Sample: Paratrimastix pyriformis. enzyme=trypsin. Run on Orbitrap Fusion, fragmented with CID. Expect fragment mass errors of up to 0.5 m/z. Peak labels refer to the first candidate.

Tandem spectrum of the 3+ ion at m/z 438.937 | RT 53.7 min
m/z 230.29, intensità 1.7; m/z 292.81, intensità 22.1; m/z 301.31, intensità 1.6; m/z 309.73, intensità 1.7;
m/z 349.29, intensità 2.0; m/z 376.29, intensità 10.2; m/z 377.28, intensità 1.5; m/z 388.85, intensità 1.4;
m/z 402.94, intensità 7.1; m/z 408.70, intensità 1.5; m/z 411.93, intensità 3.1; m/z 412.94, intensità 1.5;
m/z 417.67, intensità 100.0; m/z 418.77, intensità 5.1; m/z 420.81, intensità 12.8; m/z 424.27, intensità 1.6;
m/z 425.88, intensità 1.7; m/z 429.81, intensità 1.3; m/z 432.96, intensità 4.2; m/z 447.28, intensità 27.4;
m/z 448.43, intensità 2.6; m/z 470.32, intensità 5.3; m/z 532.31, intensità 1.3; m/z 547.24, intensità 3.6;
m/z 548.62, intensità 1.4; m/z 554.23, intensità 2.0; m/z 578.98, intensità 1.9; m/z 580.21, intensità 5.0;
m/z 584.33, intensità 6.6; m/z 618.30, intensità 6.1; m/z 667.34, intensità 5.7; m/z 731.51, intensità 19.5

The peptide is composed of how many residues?
Residue count: 8.

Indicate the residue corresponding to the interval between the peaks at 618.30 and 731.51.
A difference of 113.21 is observed; it matches leucine or isoleucine (L/I), residue mass 113.08.

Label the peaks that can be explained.
376.29: y1 +K[TMT6plex]
447.28: y2 +A
584.33: y3 +H
292.81: y3^2+
349.29: y4^2+ +L
547.24: b3 +[TMT6plex]-VM[Oxidation]A
618.30: b4 +A
731.51: b5 +L
470.32: b7^2+ +HA
432.96: precursor-H2O^3+
377.28: y1 iso1
448.43: y2 iso1

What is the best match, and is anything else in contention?
[TMT6plex]-VM[Oxidation]AALHAK[TMT6plex]
ID confidence: 0.99

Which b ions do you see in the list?
b3, b4, b5 and b7.